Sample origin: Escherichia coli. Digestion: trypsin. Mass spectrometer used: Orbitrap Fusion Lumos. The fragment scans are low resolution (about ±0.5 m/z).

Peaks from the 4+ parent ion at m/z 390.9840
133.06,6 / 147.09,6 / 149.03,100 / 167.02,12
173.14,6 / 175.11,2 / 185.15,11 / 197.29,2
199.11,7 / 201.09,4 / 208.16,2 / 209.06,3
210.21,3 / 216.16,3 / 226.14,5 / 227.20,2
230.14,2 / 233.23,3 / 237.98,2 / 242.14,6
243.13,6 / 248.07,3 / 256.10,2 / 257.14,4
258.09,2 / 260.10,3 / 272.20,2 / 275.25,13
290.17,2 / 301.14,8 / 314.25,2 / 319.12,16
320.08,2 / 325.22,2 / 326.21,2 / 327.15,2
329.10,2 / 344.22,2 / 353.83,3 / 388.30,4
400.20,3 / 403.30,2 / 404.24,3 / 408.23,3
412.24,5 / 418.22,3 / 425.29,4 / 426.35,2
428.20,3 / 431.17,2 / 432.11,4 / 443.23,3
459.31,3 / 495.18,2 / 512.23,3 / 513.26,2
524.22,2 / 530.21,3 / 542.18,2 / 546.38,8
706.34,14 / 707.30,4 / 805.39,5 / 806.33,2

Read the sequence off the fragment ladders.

Converting the precursor at m/z 390.9840 (4+) to neutral mass gives 1559.907 Da.

Reading the y ions from the C-terminus, with water plus a proton (19.018) as the start:
y1 147.09: +128.07 = K/Q
y2 275.25: +128.16 = K/Q
y3 388.30: +113.05 = L/I
y4 459.31: +71.01 = A
y5 546.38: +87.07 = S
y6 706.34: +159.96 = C(+57.02)
y7 805.39: +99.05 = V
Difference between MH+ and the last y ion: 755.52 = an unread stretch

b ions read from the N-terminal end; the starting point is a proton (1.007):
b2 216.16: +215.15 = tentatively K/Q + S, or N + T, order unknown
b3 344.22: +128.06 = K/Q
b4 443.23: +99.01 = V
b5 530.21: +86.98 = S

Between the cleavages of b 530.21 and y 805.39, by the precursor mass: 226.32 = tentatively E + P, or L/I + L/I, order unknown

These steps get as far as [215.15](K/Q)VS[226.32]VC[+57.0215]SAL(K/Q)(K/Q), leaving the gaps open. L = Leu or Ile.

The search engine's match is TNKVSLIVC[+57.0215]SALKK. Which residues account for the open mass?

TN weighs 215.091, for the gap of 215.15.
LI weighs 226.168, for the gap of 226.32.
The peptide's calculated mass is 1559.907 Da.

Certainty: firm, 99%
Fragment ions:
ion	m/z
y1	147.09
b2-NH3	199.11
b2	216.16
y2	275.25
y8-H2O^3 or y8-NH3^3	301.14
b3-NH3	327.15
b3	344.22
y3	388.30
y7^2	403.30
b4-H2O	425.29
b4	443.23
y4	459.31
b5-H2O	512.23
b5	530.21
y5	546.38
y6	706.34
y6 isotope	707.30
y7	805.39
y7 isotope	806.33